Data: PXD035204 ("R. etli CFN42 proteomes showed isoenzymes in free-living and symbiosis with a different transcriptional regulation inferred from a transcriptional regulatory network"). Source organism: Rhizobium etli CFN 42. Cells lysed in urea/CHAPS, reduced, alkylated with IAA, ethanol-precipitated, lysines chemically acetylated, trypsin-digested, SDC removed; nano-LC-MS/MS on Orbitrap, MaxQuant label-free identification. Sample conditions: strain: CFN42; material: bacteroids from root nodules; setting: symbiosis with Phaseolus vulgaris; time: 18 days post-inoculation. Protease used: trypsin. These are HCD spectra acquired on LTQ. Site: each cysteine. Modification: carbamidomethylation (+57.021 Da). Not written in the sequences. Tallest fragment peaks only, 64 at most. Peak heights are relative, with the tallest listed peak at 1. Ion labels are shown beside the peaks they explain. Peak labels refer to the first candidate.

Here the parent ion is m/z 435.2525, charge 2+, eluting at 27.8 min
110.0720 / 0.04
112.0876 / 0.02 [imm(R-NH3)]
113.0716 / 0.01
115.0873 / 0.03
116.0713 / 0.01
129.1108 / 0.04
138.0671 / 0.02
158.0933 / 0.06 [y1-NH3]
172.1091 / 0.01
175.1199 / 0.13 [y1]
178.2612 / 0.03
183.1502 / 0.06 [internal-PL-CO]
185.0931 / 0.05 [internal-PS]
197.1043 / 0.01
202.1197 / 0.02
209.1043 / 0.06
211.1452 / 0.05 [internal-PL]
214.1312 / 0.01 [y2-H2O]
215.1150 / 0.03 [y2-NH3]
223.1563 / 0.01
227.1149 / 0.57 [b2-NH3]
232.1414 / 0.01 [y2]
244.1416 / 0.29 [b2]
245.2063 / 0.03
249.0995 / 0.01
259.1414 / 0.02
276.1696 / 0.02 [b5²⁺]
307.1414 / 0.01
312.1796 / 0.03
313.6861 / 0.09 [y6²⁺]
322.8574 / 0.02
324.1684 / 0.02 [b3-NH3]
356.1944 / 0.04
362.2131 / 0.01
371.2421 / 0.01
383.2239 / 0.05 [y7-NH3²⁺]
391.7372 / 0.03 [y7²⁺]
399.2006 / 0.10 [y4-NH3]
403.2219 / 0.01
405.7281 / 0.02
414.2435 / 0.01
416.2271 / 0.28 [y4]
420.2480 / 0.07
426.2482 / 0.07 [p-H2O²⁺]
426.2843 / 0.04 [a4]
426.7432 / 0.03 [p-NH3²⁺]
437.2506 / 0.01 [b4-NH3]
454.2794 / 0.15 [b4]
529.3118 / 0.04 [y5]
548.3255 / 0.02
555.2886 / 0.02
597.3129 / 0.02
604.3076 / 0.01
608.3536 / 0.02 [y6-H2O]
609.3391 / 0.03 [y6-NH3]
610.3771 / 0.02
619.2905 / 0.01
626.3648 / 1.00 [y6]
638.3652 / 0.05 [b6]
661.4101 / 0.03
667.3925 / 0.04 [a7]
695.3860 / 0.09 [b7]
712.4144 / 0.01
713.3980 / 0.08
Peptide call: SRPLPSGR, probability 0.99
Mods: none; Elemental formula: C36H64N14O11; Calculated mass: 868.4879 Da; Bond coverage: 7 of 7; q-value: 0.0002; Taxon: Rhizobium etli; Neutral mass: 868.490 Da